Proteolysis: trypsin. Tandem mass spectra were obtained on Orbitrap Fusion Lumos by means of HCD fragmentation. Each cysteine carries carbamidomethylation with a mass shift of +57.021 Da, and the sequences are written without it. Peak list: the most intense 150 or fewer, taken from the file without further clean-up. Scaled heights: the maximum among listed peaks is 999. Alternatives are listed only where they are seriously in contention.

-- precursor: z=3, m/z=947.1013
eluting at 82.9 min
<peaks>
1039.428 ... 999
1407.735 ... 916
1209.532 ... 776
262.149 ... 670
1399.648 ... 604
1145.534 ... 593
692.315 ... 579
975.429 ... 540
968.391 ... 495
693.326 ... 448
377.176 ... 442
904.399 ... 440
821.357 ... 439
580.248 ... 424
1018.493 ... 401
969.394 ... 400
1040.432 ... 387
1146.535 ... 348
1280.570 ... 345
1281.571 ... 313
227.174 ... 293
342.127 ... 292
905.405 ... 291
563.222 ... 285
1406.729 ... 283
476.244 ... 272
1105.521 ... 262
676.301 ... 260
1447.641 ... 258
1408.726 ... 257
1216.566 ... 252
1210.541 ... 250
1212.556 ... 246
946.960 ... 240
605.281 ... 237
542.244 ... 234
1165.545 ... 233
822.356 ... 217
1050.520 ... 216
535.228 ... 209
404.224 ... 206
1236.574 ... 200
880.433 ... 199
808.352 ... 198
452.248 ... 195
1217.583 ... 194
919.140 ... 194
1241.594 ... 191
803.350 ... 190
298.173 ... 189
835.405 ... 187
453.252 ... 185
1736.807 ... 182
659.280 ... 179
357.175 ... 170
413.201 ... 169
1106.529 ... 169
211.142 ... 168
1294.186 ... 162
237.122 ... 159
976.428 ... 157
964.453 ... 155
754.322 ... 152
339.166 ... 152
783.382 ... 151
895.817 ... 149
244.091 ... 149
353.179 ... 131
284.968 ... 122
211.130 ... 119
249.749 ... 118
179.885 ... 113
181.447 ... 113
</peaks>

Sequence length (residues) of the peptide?
It contains 26 residues.

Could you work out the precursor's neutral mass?
2838.282 Da, obtained as 3 × (m/z − 1.00728).

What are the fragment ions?
ion	m/z
y2	262.149
y3	377.176
y4	476.244
y5	605.281
y6	692.315
y7	821.357
y8	968.391
y9	1039.428
y11	1209.532
y12	1280.570
b5	580.248
b7	808.352
b9	1018.493
b10	1105.521
y7-H2O	803.350
y8-CH4SO	904.399
y9-CH4SO	975.429
y11-CH4SO	1145.534
y12-CH4SO	1216.566
b5-NH3	563.222
b6-NH3	676.301
internal-PI	211.142
internal-PIS	298.173
internal-PDE	342.127
internal-DPIS	413.201
y7+i	822.356
y8-CH4SO+i	905.405
y8+i	969.394
y9-CH4SO+i	976.428
y9+i	1040.432
b10+i	1106.529
y11-CH4SO+i	1146.535
y11+i	1210.541
y12+i	1281.571

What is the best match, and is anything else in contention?
GFNNFIDPISPDELAGLAM[+15.9949]ESEVDSR
Posterior probability: 0.99